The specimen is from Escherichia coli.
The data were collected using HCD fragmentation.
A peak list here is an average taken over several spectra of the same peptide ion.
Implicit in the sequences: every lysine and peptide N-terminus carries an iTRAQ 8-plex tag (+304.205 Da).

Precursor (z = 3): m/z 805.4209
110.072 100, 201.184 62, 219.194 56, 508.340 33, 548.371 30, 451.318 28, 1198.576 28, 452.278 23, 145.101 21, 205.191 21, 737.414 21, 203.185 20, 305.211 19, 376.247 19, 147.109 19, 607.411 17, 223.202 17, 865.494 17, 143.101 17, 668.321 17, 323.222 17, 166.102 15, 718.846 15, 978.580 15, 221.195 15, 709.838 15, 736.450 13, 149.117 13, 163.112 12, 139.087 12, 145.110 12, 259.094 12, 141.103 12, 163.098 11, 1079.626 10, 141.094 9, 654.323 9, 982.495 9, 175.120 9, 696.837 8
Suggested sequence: FGIDMNTDHTLEEVGK (99%)
Intensity explained: 47%
Marked peaks:
451.318	y1
508.340	y2
607.411	y3
736.450	y4
865.494	y5
978.580	y6
1079.626	y7
452.278	b1
737.414	b4
982.495	b6
1198.576	b8
668.321	b9++
718.846	b10++
709.838	b10-H2O++
259.094	internal-EE
110.072	Imm-H
305.211	tag ion